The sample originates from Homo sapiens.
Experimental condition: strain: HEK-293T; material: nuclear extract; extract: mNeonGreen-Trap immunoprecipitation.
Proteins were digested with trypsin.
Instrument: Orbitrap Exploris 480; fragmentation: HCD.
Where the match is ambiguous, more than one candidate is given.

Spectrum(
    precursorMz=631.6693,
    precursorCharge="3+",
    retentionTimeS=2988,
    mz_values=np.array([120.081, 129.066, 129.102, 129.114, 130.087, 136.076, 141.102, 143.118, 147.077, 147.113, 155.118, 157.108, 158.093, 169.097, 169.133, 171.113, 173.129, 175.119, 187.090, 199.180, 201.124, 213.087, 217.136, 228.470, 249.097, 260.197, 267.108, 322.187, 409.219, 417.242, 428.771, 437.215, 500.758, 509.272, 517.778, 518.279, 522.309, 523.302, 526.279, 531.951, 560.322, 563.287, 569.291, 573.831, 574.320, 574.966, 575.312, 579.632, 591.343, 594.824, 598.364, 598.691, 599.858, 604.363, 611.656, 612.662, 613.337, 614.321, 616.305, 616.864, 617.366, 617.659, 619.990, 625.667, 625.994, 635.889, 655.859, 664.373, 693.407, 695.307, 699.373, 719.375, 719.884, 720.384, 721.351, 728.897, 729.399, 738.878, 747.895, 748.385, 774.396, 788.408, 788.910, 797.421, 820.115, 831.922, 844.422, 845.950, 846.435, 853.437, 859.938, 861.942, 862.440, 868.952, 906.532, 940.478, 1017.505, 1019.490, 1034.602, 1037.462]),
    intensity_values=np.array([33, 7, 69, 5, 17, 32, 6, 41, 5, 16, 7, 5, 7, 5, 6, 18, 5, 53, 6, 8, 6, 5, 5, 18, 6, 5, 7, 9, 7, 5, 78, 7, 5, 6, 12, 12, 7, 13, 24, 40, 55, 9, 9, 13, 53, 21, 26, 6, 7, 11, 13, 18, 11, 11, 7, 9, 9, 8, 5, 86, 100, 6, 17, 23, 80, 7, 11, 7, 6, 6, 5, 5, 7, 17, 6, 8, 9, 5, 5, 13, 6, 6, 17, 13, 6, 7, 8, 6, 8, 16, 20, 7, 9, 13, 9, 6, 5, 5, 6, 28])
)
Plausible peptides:
  GLEHEEARDLLGRLER | very high
Formula: C79H133N27O27 | Matched intensity: 39% | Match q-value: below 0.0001 | Neutral mass: 1891.986 Da | Order not fixed by the main ion series: A7-D9, L10-R13, L14-E15
Matched peaks:
175.119  y1
417.242  y3
428.771  y7^2
599.858  y10^2
664.373  y11^2
728.897  y12^2
797.421  y13^2
531.951  y13^3
861.942  y14^2
574.966  y14^3
612.662  y15^3
171.113  b2
437.215  b4
695.307  b6
1037.462  b9
738.878  b13^2
859.938  b15^2
157.108  y1-H2O
158.093  y1-NH3
613.337  y5-NH3
591.343  y10-NH3^2
655.859  y11-NH3^2
719.884  y12-H2O^2
720.384  y12-NH3^2
788.408  y13-H2O^2
788.910  y13-NH3^2
853.437  y14-NH3^2
143.118  a2
409.219  a4
625.667  parent-H2O^3
625.994  parent-NH3^3
129.114  immonium R
729.399  y12^2 13C
862.440  y14^2 13C